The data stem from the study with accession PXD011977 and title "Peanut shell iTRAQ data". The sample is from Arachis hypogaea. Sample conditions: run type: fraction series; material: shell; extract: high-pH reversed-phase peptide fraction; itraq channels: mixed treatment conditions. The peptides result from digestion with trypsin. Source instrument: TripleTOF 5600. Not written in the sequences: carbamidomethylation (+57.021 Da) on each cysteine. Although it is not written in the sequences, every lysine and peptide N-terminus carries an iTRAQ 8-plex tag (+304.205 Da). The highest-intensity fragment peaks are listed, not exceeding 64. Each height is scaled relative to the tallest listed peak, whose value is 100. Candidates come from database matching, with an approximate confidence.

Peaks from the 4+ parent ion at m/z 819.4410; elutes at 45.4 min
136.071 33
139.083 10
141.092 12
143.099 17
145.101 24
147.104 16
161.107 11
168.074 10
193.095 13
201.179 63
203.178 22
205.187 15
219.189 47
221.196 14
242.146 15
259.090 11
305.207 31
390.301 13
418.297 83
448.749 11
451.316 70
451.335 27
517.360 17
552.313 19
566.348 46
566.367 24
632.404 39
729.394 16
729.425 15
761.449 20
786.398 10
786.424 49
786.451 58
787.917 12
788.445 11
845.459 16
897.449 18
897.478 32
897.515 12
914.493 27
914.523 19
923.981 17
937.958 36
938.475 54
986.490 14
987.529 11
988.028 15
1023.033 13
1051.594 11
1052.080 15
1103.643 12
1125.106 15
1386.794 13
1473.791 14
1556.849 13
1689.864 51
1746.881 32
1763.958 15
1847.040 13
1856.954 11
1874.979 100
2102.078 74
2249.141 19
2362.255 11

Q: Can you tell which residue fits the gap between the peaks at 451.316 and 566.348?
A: The separation is 115.032, consistent with aspartate (D) at residue mass 115.027.

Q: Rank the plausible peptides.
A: IVDEWRPWSTNGQVAGFIQGYDK
Est. probability: 0.99
Other candidates: none close

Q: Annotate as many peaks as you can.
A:
| m/z | ion |
|---|---|
| 418.30 | b1 |
| 451.32 | y1 |
| 786.42 | y4 |
| 566.35 | y2 |
| 632.40 | b3 |
| 914.49 | y5 |
| 761.45 | b4 |
| 552.31 | b6^2+ |
| 897.45 | y5-17 |
| 517.36 | b2 |
| 729.39 | y3 |
| 1473.79 | b9 |
| 390.30 | a1 |
| 787.92 | b10^2+ |
| 1856.95 | b13-17 |
| 448.75 | y5-18^2+ |

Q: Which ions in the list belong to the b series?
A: b1, b2, b3, b4, b6, b9 and b10.

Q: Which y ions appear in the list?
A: y1, y2, y3, y4 and y5.

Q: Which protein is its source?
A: Carboxypeptidase (Ahy_B09g095411, A0A444XDS2), residues 482 to 504; number of other genes with the same peptide: 2.

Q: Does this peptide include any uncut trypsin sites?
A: It has none.